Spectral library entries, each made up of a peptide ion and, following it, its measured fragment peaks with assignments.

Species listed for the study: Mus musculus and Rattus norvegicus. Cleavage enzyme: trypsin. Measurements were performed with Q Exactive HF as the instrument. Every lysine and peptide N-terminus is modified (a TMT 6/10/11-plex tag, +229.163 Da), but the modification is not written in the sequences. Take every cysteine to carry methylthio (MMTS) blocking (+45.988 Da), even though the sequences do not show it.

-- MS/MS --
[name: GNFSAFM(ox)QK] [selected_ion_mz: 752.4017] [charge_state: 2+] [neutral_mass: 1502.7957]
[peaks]
1346.670 5, 1345.673 1
1282.668 8, 1281.677 4
1039.576 1 = y7-CH4SO, 892.501 3 = y6-CH4SO
853.438 2 = b6, 846.513 3
825.438 6 = a6, 805.471 1 = y5-CH4SO
798.435 1 = y4, 744.891 3
743.898 1 = prec-NH3++, 734.440 1 = y4-CH4SO
720.402 100 = prec-CH4SO++, 719.898 5
717.464 1, 711.894 3
706.369 4 = b5, 704.099 1
691.826 1, 678.376 3 = a5
645.667 1, 635.333 4 = b4
607.337 3 = a4, 588.423 1
587.367 3 = y3-CH4SO, 548.299 4 = b3
520.305 6 = a3, 504.332 1 = y2
489.358 4, 487.304 1 = y2-NH3
401.232 7 = b2, 376.273 9 = y1
373.237 6 = a2, 287.190 5 = b1
259.195 1 = a1, 253.175 1
230.169 24 = whole tag, 200.138 5
188.159 3, 176.159 2
175.118 2, 155.117 1
120.080 3 = immonium F
Probability: 99%

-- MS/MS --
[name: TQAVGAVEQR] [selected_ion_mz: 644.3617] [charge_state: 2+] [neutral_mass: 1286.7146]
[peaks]
1133.590 26, 1130.586 51
1129.585 13, 1113.619 9
1058.549 24, 985.544 47 = b8
957.506 13 = y9, 856.502 35 = b7
829.446 13 = y8, 758.413 9 = y7
757.438 41 = b6, 686.399 47 = b5
659.342 13 = y6, 635.355 22 = prec-H2O++
629.376 37 = b4, 626.384 35
622.346 12, 530.310 63 = b3
502.317 19 = a3, 459.274 58 = b2
331.215 42 = b1, 303.221 20 = a1
303.176 100 = y2, 299.169 6 = internal QAV
286.149 11 = y2-NH3, 269.122 28
268.139 11, 242.385 6
240.096 8, 230.169 92 = whole tag
228.132 14 = internal AVG, 227.101 6
226.117 5, 214.472 6
200.101 8 = internal QA, 188.158 11
186.327 6, 183.112 8
176.158 7, 175.118 54 = y1
173.148 9, 171.111 9 = internal AV
158.091 14 = y1-NH3, 143.117 8 = internal AV-CO
136.075 7, 121.593 4
116.070 24, 115.086 10
112.086 8 = immonium R-NH3, 110.071 12
Probability: 99%

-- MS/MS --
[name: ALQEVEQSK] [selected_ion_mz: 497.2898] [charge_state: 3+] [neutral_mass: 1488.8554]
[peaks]
899.496 9 = b6, 819.467 2 = y5
770.458 23 = b5, 742.461 2 = a5
720.404 21 = y4, 702.396 9 = y4-H2O
685.370 6, 671.389 100 = b4
670.386 5, 666.814 5
665.809 2, 654.364 2 = b4-NH3
643.394 18 = a4, 591.364 32 = y3
574.337 16 = y3-NH3, 573.351 4 = y3-H2O
542.347 52 = b3, 536.021 1
534.343 4, 514.352 9 = a3
463.305 69 = y2, 462.300 4
445.294 2 = y2-H2O, 431.315 19
414.289 55 = b2, 387.185 1
386.294 12 = a2, 376.273 41 = y1
343.252 2, 336.198 9
312.155 2, 301.205 56 = b1
300.203 1, 296.185 2 = y3++
287.180 6 = y3-H2O++, 273.211 18 = a1
273.143 1, 271.677 4
258.107 2 = internal QE, 255.132 5
241.080 9, 240.096 12 = internal QE-H2O
232.156 2 = y2++, 230.169 51 = whole tag
229.117 5 = internal EV, 223.070 1
216.096 2 = internal QS, 212.102 2
201.122 4 = internal EV-CO, 199.070 2
195.075 1, 188.159 2
186.152 2, 183.112 5
176.158 2, 175.118 2
173.149 2, 172.096 1
171.075 2, 158.092 1
144.101 9, 120.080 2
116.070 2, 110.071 1
Probability: 99%